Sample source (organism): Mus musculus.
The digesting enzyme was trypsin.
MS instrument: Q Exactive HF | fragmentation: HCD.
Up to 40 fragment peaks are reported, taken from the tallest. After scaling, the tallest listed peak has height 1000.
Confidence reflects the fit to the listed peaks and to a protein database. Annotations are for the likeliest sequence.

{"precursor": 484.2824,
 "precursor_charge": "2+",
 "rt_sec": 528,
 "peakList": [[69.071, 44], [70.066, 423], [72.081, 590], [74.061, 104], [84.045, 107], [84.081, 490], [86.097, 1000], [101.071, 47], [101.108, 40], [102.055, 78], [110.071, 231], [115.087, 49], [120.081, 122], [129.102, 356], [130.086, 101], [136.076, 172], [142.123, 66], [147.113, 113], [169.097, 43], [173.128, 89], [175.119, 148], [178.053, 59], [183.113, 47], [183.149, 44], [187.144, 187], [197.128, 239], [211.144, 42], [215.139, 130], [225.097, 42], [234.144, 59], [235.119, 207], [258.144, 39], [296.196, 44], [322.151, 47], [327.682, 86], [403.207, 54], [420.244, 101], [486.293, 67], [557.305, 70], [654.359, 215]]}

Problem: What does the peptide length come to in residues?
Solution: 9 residues in total.

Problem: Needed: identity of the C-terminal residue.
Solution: K (lysine).

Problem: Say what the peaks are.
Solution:
- y1 +K, 147.113
- y2 +S, 234.144
- y4 +SV, 420.244
- y5 +H, 557.305
- y6 +P, 654.359
- y6++, 327.682
- b2 +IT, 215.139
- y1-H2O, 129.102
- y1-NH3, 130.086
- b2-H2O, 197.128
- b3-H2O, 296.196
- a2, 187.144
- int HS, 225.097
- int PH, 235.119
- int PHS, 322.151
- Imm-P, 70.066
- Imm-V, 72.081
- Imm-T, 74.061
- Imm-K-NH3, 84.081
- Imm-L/I, 86.097
- Imm-K, 101.108
- Imm-H, 110.071

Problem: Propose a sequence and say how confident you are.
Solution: ITVPHSVSK (99%)